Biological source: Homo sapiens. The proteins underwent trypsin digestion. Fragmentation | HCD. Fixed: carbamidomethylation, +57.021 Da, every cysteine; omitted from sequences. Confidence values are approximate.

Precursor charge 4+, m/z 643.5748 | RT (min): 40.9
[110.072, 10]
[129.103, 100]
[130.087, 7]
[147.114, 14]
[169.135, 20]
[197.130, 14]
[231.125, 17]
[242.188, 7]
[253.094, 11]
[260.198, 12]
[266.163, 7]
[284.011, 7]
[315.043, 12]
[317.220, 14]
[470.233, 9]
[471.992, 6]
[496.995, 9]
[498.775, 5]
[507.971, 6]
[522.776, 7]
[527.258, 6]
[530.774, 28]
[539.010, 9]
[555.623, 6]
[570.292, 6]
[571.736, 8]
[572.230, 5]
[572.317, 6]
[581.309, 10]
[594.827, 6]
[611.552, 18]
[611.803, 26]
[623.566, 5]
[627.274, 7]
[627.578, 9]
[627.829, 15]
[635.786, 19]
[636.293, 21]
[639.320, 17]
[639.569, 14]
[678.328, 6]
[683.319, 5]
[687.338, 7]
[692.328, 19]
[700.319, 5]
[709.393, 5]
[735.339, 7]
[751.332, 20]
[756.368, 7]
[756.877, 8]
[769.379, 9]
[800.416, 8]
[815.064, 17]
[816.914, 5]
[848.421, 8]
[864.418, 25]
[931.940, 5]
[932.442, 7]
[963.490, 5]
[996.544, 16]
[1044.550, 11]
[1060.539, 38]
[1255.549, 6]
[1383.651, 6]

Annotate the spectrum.
129.103 y1-18, 1060.539 y10, 530.774 y10^2, 611.803 y22^4 iso1, 864.418 y8, 636.293 b11^2 iso1, 751.332 y7, 169.135 int. PV-28, 635.786 b11^2, 692.328 b12^2, 611.552 y22^4, 639.320 p-17^4, 815.064 y22^3, 996.544 y10-64, 627.829 p-64^4 iso1, 197.130 int. PV, 147.114 y1, 317.220 y3, 639.569 p-17^4 iso1, 260.198 y2, 253.094 int. HD, 581.309 b5, 110.072 imm(H), 627.578 p-64^4, 769.379 y21^3, 470.233 b8^2, 756.877 b13^2 iso1, 800.416 y8-64, 932.442 y17^2 iso1, 242.188 y2-18, 627.274 b11-17^2, 756.368 b13^2, 266.163 b2, 130.087 y1-17, 687.338 y7-64, 1383.651 b12, 594.827 y11^2, 683.319 b12-18^2, 931.940 y17^2, 963.490 y9, 816.914 y15^2, 498.775 y10-64^2

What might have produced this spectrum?
KHDSIKDDSEDLKPVIDGM[Oxidation]DGIK
Conf.: 99%